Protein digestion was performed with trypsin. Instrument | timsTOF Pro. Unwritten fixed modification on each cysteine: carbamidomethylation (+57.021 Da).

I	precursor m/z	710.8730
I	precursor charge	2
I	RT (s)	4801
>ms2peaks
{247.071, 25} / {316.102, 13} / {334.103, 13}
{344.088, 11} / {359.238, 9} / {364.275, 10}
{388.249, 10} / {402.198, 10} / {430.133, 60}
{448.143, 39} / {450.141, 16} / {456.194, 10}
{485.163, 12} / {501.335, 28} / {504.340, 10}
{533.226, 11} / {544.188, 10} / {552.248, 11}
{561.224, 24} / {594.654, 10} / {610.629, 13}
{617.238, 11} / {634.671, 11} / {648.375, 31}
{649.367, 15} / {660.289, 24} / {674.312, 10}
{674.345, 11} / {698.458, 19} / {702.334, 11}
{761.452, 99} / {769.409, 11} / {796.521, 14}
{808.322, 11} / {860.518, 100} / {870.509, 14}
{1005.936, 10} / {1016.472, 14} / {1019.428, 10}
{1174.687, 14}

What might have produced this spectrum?
DMSNIVLM(ox)LIQK
Match confidence: 0.99
Lower-ranked matches: none found

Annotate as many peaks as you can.
  247.071 b2
  334.103 b3
  388.249 y3
  430.133 b4-18
  448.143 b4
  501.335 y4
  561.224 b5
  648.375 y5
  660.289 b6
  761.452 y6
  796.521 y7-64
  860.518 y7
  1016.472 b9-17
  1174.687 y10